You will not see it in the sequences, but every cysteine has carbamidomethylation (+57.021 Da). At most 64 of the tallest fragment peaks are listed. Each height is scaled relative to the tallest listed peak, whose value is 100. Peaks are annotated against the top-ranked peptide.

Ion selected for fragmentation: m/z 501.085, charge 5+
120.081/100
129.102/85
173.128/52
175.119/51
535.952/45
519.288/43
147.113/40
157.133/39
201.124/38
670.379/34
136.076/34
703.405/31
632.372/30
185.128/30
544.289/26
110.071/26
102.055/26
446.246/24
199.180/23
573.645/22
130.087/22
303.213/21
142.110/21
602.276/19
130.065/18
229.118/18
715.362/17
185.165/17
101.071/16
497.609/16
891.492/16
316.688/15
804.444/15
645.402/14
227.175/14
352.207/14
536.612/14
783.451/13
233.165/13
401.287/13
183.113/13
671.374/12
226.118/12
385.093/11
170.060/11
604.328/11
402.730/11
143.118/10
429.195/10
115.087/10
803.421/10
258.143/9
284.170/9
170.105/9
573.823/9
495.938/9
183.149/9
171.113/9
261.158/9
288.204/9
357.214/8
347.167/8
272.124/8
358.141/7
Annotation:
mz,ion
175.119,y(1)+ +R
303.213,y(2)+ +K
519.288,y(4)+ +SE
632.372,y(5)+ +L
316.688,y(5)++
703.405,y(6)+ +A
352.207,y(6)++
804.444,y(7)+ +T
402.730,y(7)++
891.492,y(8)+ +S
446.246,y(8)++
573.823,y(11)++ +AAL
497.609,y(14)+++ +SKE
803.421,y(15)++ +N(deam)
535.952,y(15)+++
573.645,y(16)+++ +L
357.214,b(3)+ +LKD
670.379,b(6)+ +LEA
783.451,b(7)+ +L
170.105,b(3)-H2O++
272.124,internal EAA
429.195,internal DLEA
102.055,imm E
Leading candidate: LKDLEALLN(deam)SKEAALSTALSEKR
Estimated confidence: 0.70
Next best: LKDLEALLNSKEAALSTALSEKR selected as M+1 - 0.25
A deamidated peptide is hard to tell from a heavier isotope of the unmodified one.
Protein match: Prelamin-A/C (LMNA, P02545) | Protein's organism: Homo sapiens

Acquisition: This sample is of Homo sapiens origin. Conditions of this sample: strain: primary erythroid progenitor (CFU-E) cells; material: whole cell lysate; clinical group: healthy donor; treatment: unstimulated, growth factor deprived; method: label-free LC-MS/MS, Q Exactive. Proteolysis was carried out with trypsin. Fragmentation type: HCD.